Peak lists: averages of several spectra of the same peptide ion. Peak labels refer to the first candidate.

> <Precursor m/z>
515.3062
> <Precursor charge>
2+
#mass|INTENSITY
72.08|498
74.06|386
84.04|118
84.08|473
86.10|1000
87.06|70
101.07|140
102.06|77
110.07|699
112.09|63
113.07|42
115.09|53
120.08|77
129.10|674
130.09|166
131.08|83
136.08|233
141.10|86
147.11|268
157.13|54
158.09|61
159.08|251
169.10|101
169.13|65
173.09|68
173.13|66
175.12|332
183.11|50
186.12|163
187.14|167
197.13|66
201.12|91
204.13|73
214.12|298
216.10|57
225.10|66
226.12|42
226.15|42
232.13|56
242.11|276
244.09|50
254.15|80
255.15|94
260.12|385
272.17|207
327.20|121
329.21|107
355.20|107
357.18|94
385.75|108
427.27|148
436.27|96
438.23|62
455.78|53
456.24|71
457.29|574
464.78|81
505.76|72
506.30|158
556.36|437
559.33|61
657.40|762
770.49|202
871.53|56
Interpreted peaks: 175.12 (y1 +R); 272.17 (y2 +P); 457.29 (y4 +GK); 556.36 (y5 +V); 657.40 (y6 +T); 329.21 (y6 2+); 770.49 (y7 +L); 385.75 (y7 2+); 871.53 (y8 +T); 436.27 (y8 2+); 464.78 (y9 2+ +G); 159.08 (b2 +TG); 260.12 (b3 +T); 158.09 (y1-NH3); 255.15 (y2-NH3); 427.27 (y8-H2O 2+); 455.78 (y9-H2O 2+); 242.11 (b3-H2O); 355.20 (b4-H2O); 456.24 (b5-H2O); 74.06 (a1); 131.08 (a2); 232.13 (a3); 506.30 (prec-H2O 2+); 173.13 (int TV-CO); 183.11 (int TV-H2O); 186.12 (int GK); 201.12 (int TV); 226.15 (int KP); 72.08 (imm. V); 84.08 (imm. K-NH3); 86.10 (imm. L/I); 112.09 (imm. R-NH3)
Candidate sequences:
- TGTLTVGKPR [0.99]
PTMs: none; Chemical formula: C44H80N14O14; Monoisotopic mass: 1028.5978 Da; Explained intensity: 64%; Source protein: Zinc/cadmium/lead-transporting P-type ATPase (zntA, P37617); Residues: 438-447; Protein's organism: Escherichia coli

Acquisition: The material is from Escherichia coli. Precursors were fragmented using HCD.